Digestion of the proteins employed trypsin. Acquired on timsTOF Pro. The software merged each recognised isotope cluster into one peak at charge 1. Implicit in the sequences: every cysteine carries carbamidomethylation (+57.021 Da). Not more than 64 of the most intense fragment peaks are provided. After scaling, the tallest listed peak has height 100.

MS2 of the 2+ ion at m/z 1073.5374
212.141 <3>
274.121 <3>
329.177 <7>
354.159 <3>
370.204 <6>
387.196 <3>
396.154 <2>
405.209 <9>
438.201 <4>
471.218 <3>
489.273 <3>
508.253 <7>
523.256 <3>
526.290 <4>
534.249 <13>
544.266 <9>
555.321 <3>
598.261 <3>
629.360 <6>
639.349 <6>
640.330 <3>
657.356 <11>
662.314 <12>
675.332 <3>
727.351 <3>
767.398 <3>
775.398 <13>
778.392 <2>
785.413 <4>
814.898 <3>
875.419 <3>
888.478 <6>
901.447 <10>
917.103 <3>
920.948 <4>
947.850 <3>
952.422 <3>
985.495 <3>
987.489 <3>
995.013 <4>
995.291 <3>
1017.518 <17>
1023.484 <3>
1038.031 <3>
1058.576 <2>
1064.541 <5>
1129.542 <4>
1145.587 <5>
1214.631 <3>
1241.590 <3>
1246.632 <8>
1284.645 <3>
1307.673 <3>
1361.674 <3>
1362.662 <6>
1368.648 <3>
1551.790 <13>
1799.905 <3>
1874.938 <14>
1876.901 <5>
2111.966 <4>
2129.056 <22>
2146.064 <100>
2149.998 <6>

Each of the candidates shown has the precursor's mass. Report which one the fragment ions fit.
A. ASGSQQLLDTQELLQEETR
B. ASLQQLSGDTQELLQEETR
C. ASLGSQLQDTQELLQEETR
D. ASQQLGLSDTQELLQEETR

Best fit: C
b and y ions matched: 12 for A, 13 for B, 16 for C and 12 for D.

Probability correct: 99%
Annotation: 405.209 (y3), 534.249 (y4), 662.314 (y5), 775.398 (y6), 888.478 (y7), 1017.518 (y8), 1145.587 (y9), 1246.632 (y10), 1361.674 (y11), 1874.938 (y16), 1038.031 (y18^2), 329.177 (b4), 544.266 (b6), 657.356 (b7), 785.413 (b8), 1129.542 (b11), 387.196 (y3-H2O), 1799.905 (y15-H2O), 985.495 (y17-H2O^2), 639.349 (b7-H2O), 640.330 (b7-NH3), 767.398 (b8-H2O), 629.360 (a7), 1064.541 (parent-H2O^2), 2146.064 (parent)